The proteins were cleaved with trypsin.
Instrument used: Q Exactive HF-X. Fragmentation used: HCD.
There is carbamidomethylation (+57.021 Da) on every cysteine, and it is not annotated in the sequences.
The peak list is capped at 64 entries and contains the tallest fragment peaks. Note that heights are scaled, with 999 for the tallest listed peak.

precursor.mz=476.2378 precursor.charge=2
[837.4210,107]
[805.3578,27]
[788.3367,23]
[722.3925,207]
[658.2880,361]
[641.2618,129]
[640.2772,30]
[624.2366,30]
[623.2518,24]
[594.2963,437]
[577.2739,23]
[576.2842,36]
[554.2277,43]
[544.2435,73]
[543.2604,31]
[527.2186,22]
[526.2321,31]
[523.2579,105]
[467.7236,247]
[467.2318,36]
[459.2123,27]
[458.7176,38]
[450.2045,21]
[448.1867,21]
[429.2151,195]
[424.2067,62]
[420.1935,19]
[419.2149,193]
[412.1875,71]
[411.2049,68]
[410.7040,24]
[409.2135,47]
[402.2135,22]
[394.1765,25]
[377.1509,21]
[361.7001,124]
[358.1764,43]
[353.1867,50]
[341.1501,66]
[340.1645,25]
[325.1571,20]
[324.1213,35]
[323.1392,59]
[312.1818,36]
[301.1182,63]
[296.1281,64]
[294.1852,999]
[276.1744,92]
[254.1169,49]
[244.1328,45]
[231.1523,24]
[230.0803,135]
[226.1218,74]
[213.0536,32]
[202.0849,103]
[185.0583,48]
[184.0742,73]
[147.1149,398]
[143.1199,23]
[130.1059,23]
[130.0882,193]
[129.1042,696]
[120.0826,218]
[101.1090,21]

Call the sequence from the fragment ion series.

The precursor, m/z 476.2378 with charge state 2+, has neutral mass 950.461 Da.

y series (read from the C-terminus; start 19.018, water plus a proton):
y1 147.1149: +128.0971 = K
y2 294.1852: +147.0703 = F
y3 409.2135: +115.0283 = D
y4 523.2579: +114.0444 = N
y5 594.2963: +71.0384 = A
y6 722.3925: +128.0962 = K
y7 837.4210: +115.0285 = D
Final y -> MH+: 114.05 = N

From a start of one proton (1.007), the b ions read from the N-terminal end:
b2 230.0803: +229.0730 = a mass that would fit D + N
b3 358.1764: +128.0961 = K
b4 429.2151: +71.0387 = A
b5 543.2604: +114.0453 = N
b6 658.2880: +115.0276 = D
b7 805.3578: +147.0698 = F
MH+ minus water minus the last b ion: 128.10 = K

Result: NDKANDFK, 950.446 Da (calculated).

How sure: high, 99%
Ions assigned:
- 147.1149: y1
- 294.1852: y2
- 409.2135: y3
- 523.2579: y4
- 594.2963: y5
- 722.3925: y6
- 361.7001: y6 2+
- 837.4210: y7
- 419.2149: y7 2+
- 230.0803: b2
- 358.1764: b3
- 429.2151: b4
- 543.2604: b5
- 658.2880: b6
- 805.3578: b7
- 129.1042: y1-H2O
- 130.0882: y1-NH3
- 276.1744: y2-H2O
- 576.2842: y5-H2O
- 577.2739: y5-NH3
- 353.1867: y6-NH3 2+
- 410.7040: y7-NH3 2+
- 213.0536: b2-NH3
- 340.1645: b3-H2O
- 341.1501: b3-NH3
- 411.2049: b4-H2O
- 412.1875: b4-NH3
- 526.2321: b5-NH3
- 640.2772: b6-H2O
- 641.2618: b6-NH3
- 788.3367: b7-NH3
- 394.1765: b7-H2O 2+
- 202.0849: a2
- 467.2318: parent-H2O 2+
- 467.7236: parent-NH3 2+
- 244.1328: int DK
- 301.1182: int AND
- 377.1509: int NDF
- 448.1867: int ANDF
- 101.1090: Imm-K
- 120.0826: Imm-F
- 130.1059: y1-H2O isotope